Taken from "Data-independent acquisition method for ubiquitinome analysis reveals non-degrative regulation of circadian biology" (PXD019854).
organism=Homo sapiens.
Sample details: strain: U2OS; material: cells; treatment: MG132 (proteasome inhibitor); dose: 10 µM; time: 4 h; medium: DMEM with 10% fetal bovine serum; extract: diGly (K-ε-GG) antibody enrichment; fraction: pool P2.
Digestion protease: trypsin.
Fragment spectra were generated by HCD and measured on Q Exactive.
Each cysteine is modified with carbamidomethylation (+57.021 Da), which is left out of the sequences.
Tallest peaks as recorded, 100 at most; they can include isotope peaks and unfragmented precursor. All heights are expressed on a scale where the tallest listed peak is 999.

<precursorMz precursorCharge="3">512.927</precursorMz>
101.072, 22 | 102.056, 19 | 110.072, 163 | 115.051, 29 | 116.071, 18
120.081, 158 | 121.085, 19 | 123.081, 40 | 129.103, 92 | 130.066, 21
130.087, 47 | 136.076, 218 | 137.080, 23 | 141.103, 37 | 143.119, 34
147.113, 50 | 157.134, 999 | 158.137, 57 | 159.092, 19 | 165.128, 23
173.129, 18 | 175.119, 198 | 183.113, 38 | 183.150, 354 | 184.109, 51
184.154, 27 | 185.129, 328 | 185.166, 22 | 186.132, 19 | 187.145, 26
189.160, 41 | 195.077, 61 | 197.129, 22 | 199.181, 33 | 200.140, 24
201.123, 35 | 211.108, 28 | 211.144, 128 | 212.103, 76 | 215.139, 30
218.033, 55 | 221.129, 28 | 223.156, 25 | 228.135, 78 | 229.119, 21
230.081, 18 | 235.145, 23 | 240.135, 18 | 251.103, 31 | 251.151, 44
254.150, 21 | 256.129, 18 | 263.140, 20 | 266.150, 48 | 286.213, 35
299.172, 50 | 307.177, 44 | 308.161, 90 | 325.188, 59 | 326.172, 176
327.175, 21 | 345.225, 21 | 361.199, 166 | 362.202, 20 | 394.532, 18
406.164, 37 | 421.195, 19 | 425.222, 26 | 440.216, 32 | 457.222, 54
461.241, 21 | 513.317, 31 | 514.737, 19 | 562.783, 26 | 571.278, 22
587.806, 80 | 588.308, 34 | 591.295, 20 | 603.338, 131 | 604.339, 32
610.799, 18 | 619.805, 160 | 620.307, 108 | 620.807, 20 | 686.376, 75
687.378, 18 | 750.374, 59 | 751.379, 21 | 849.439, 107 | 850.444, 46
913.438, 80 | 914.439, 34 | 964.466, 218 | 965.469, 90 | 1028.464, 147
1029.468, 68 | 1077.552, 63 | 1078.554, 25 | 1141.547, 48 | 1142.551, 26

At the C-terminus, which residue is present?
Arginine [R].

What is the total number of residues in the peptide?
11 residues long.

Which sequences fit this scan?
ALNPLDYM[Oxidation]K[GG]WR 99%

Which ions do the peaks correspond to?
175.119 = y1 +R, 361.199 = y2 +W, 603.338 = y3 +K[GG], 750.374 = y4 +M[Oxidation], 913.438 = y5 +Y, 457.222 = y5²⁺, 1028.464 = y6 +D, 514.737 = y6²⁺, 1141.547 = y7 +L, 571.278 = y7²⁺, 619.805 = y8²⁺ +P, 185.129 = b2 +AL, 299.172 = b3 +N, 686.376 = y4-CH4SO, 849.439 = y5-CH4SO, 425.222 = y5-CH4SO²⁺, 964.466 = y6-CH4SO, 1077.552 = y7-CH4SO, 587.806 = y8-CH4SO²⁺, 610.799 = y8-H2O²⁺, 157.134 = a2, 183.150 = internal PL-CO, 184.109 = internal NP-CO, 200.140 = internal LN-CO, 201.123 = internal LD-CO, 211.144 = internal PL, 212.103 = internal NP, 228.135 = internal LN, 229.119 = internal LD, 325.188 = internal LNP, 326.172 = internal PLD, 440.216 = internal NPLD, 136.076 = imm(Y), 159.092 = imm(W), 137.080 = imm(Y) M+1, 158.137 = a2 M+1, 184.154 = internal PL-CO M+1, 186.132 = b2 M+1, 327.175 = internal PLD M+1, 362.202 = y2 M+1, 588.308 = y8-CH4SO²⁺ M+1, 604.339 = y3 M+1, 620.307 = y8²⁺ M+1, 620.807 = y8²⁺ M+2, 687.378 = y4-CH4SO M+1, 751.379 = y4 M+1, 850.444 = y5-CH4SO M+1, 914.439 = y5 M+1, 965.469 = y6-CH4SO M+1, 1029.468 = y6 M+1, 1078.554 = y7-CH4SO M+1, 1142.551 = y7 M+1

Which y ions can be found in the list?
y1, y2, y3, y4, y5, y6, y7 and y8.

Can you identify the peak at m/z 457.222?
The identity of the m/z 457.222 peak is y5²⁺: the last 5 residues (YMKWR), charge 2+.

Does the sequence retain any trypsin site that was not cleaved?
It has none.

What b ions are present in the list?
b2 and b3.